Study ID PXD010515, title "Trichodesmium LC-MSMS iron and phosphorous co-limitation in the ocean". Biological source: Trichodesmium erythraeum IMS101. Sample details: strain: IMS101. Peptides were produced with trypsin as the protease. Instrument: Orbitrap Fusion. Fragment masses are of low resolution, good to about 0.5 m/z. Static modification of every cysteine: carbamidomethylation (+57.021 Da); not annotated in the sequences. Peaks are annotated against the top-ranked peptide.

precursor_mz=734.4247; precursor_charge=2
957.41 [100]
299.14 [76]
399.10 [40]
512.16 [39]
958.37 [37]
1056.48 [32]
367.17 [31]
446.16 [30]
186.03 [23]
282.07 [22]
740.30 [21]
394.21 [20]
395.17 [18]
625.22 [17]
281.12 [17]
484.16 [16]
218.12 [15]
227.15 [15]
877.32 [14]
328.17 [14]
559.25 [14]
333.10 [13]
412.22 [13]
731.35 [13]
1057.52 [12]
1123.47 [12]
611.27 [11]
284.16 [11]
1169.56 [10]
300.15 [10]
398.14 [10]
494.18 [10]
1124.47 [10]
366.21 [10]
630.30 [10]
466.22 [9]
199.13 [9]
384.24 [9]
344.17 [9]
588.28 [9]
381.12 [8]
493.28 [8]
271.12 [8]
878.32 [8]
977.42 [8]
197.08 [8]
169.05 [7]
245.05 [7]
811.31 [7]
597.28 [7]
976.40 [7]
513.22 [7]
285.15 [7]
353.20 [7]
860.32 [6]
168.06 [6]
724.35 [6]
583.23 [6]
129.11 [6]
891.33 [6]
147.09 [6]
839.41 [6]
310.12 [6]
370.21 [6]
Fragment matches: 129.11 is y1-H2O, 147.09 is y1, 168.06 is b2-H2O, 169.05 is b2-NH3, 186.03 is b2, 218.12 is y2, 271.12 is a3, 281.12 is b3-H2O, 282.07 is b3-NH3, 299.14 is b3, 333.10 is y3, 366.21 is y7^2, 384.24 is a4, 394.21 is b4-H2O, 412.22 is b4, 446.16 is y4, 493.28 is b5-H2O, 494.18 is b5-NH3, 559.25 is y5, 630.30 is y6, 731.35 is y7, 860.32 is y8, 891.33 is b9-H2O, 957.41 is y9, 958.37 is y9+i, 1056.48 is y10, 1057.52 is y10+i, 1169.56 is y11
Best match: QGLIVPETAIIDAK
Confidence: very high, 99%
Could also be: nothing close
Modified residues: none
Chemical formula: C66H114N16O21
Theoretical neutral mass: 1466.8344 Da
Bond coverage: 12 of 13
Precursor neutral mass: 1466.835 Da
Residues the ladder does not order: Q1-G2